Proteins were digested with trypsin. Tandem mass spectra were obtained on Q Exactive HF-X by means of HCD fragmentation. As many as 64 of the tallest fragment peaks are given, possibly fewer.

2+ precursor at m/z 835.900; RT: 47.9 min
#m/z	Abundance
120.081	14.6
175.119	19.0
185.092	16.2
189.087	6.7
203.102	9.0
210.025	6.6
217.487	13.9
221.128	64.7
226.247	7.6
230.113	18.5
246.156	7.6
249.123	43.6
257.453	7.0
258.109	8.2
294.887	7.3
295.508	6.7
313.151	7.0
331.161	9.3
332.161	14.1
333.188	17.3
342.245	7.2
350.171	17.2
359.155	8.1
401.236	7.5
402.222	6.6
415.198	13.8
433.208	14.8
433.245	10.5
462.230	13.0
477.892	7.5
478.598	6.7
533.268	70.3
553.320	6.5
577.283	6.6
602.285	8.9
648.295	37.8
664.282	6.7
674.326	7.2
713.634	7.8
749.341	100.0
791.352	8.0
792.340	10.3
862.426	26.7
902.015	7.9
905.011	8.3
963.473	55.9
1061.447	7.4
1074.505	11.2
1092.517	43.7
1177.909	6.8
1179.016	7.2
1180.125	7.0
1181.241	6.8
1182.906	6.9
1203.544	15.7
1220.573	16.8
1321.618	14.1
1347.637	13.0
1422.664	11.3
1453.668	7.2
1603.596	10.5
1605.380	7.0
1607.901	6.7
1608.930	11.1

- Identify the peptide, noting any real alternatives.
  {"TFTTQETITN(deam)AESAR": "near certain"}

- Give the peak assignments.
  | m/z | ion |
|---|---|
| 120.081 | imm(F) |
| 175.119 | y1 |
| 185.092 | int TT-18 |
| 203.102 | int TT |
| 221.128 | a2 |
| 230.113 | int TQ |
| 246.156 | y2 |
| 249.123 | b2 |
| 258.109 | int QE |
| 313.151 | int TTQ-18 |
| 331.161 | int TTQ |
| 332.161 | b3-18 |
| 333.188 | y3 |
| 350.171 | b3 |
| 359.155 | int TQE |
| 433.208 | b4-18 |
| 462.230 | y4 |
| 533.268 | y5 |
| 648.295 | y6 |
| 749.341 | y7 |
| 791.352 | b7-18 |
| 792.340 | b7-17 |
| 862.426 | y8 |
| 963.473 | y9 |
| 1074.505 | y10-18 |
| 1092.517 | y10 |
| 1203.544 | y11-17 |
| 1220.573 | y11 |
| 1321.618 | y12 |
| 1422.664 | y13 |

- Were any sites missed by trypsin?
  None present.

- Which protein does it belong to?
  Glucose-6-phosphate isomerase (A0A0F7SSV6), residues 215 to 229.

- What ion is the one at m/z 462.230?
  What appears at m/z 462.230 is y4, namely the last 4 residues (ESAR), charge 1+.